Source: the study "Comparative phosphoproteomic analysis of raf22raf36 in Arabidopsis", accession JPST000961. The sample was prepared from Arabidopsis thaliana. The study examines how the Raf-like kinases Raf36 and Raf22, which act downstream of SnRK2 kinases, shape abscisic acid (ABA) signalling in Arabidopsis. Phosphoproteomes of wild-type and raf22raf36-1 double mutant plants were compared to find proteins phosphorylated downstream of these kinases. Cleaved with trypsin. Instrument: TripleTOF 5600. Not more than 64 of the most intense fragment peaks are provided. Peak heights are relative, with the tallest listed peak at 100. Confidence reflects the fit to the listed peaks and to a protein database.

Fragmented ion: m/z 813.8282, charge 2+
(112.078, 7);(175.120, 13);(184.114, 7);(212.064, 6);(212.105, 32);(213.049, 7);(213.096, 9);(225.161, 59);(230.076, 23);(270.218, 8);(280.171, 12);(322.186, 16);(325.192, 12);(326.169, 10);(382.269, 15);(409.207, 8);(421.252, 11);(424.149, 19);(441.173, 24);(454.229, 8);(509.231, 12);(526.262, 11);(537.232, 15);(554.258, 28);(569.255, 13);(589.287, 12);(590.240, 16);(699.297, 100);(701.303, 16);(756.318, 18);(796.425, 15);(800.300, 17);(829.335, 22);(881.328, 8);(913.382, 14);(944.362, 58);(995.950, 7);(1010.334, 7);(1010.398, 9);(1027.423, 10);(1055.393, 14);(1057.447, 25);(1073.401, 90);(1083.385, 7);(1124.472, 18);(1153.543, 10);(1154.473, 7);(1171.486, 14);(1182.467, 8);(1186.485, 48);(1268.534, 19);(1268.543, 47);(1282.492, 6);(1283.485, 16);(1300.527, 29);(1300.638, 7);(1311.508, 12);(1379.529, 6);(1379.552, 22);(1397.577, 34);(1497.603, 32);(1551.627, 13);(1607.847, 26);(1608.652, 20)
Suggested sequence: DNPNIEDC(+305.07)VFR
Estimated confidence: fairly confident, 90%
Theoretical neutral mass: 1625.6450 Da
Backbone bonds with an ion: 10 of 10
Fragment annotation: y1+ = 175.120 | b2-H2O+ = 212.064 | b2-NH3+ = 213.049 | b2+ = 230.076 | y2+ = 322.186 | y3+ = 421.252 | b4-NH3+ = 424.149 | b4+ = 441.173 | internal PNIE = 454.229 | a5+ = 526.262 | b5-NH3+ = 537.232 | b5+ = 554.258 | internal PNIED = 569.255 | y9++ = 699.297 | y10++ = 756.318 | y4+ = 829.335 | y5+ = 944.362 | y6-H2O+ = 1055.393 | y6+ = 1073.401 | y7+ = 1186.485 | y8-NH3+ = 1283.485 | y8+ = 1300.527 | y9-H2O+ = 1379.552 | y9+ = 1397.577